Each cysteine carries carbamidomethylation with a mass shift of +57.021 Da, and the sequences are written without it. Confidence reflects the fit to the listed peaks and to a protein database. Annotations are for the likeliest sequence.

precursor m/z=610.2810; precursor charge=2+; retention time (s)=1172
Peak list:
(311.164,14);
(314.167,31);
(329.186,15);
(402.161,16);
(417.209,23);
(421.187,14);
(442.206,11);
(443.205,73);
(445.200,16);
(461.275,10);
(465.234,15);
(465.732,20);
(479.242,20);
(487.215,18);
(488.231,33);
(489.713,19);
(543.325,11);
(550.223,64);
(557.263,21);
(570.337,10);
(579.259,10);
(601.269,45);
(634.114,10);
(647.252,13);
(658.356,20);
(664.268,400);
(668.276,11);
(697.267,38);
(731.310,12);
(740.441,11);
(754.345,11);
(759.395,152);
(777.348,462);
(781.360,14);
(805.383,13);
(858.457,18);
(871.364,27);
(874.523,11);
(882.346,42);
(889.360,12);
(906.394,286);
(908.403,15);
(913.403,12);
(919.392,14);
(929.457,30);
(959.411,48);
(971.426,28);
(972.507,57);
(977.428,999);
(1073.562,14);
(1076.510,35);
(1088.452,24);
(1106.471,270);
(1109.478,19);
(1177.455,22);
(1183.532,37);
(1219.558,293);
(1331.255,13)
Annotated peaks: 421.187 [y3] | 550.223 [y4] | 664.268 [y5] | 777.348 [y6] | 906.394 [y7] | 977.428 [y8] | 1106.471 [y9] | 314.167 [b3] | 443.205 [b4] | 647.252 [y5-NH3] | 889.360 [y7-NH3] | 959.411 [y8-H2O] | 1088.452 [y9-H2O] | 781.360 [b7-H2O] | 913.403 [b8-NH3] | 601.269 [prec-H2O++] | 1219.558 [prec]
Best candidate: IEAELNEMDR
Probability correct: 0.99
PTMs: none; Chemical formula: C49H82N14O20S; Theoretical neutral mass: 1218.5551 Da; Precursor error: -6.2 ppm; Bonds covered: 7 of 9; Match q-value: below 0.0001; Order not fixed by the main ion series: M8-R10

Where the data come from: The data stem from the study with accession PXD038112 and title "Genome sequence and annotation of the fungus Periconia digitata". Species: Periconia digitata. Cleaved with trypsin. Note that the instrument was timsTOF Pro.